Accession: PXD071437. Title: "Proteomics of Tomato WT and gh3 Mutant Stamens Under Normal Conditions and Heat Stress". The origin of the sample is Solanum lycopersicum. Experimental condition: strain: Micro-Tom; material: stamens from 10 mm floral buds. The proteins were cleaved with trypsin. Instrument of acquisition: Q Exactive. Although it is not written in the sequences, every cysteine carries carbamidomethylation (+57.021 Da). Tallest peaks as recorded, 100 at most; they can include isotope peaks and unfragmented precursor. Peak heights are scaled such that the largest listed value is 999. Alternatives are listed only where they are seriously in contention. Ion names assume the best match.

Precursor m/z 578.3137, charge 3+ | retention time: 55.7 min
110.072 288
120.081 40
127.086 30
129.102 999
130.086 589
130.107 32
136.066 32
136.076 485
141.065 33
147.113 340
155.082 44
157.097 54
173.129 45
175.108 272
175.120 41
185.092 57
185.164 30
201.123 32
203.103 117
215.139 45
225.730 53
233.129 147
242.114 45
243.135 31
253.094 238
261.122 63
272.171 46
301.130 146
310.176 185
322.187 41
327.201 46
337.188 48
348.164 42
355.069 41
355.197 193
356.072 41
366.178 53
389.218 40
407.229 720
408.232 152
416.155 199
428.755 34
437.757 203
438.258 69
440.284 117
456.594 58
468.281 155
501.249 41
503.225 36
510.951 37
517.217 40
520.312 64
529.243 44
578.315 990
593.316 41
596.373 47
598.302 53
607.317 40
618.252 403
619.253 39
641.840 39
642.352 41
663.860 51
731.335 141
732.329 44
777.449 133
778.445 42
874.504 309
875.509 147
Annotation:
| m/z | ion |
|---|---|
| 129.10 | y1-H2O |
| 578.32 | parent+++ |
| 407.23 | y3 |
| 130.09 | y1-NH3 |
| 136.08 | immonium Y |
| 618.25 | b5 |
| 147.11 | y1 |
| 874.50 | y8 |
| 110.07 | immonium H |
| 175.11 | a2 |
| 253.09 | HD internal |
| 437.76 | y8++ |
| 416.16 | YHD internal |
| 355.20 | PGSI internal |
| 310.18 | y2 |
| 468.28 | PGSII internal |
| 408.23 | y3 isotope |
| 875.51 | y8 isotope |
| 233.13 | PY-CO internal |
| 301.13 | YH internal |
| 731.34 | b6 |
| 777.45 | y7 |
| 203.10 | b2 |
| 438.26 | y8++ isotope |
| 520.31 | y4 |
| 261.12 | PY internal |
| 456.59 | y12+++ |
| 185.09 | b2-H2O |
| 366.18 | HDI internal |
| 663.86 | b12++ |
| 242.11 | PGS internal |
| 173.13 | SI-CO internal |
| 155.08 | PG internal |
| 529.24 | YHDI internal |
| 389.22 | y3-H2O |
| 607.32 | b11++ |
| 619.25 | b5 isotope |
| 510.95 | y13+++ |
| 503.23 | b4 |
| 428.76 | y8-H2O++ |
| 201.12 | SI internal |
| 130.11 | y1-H2O isotope |
| 127.09 | PG-CO internal |
Candidate: TTYHDIKPGSIIPYK [high]
Modified residues: none | Formula: C81H125N19O23 | Calculated monoisotopic mass: 1731.9196 Da | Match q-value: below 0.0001 | Measured neutral mass: 1731.919 Da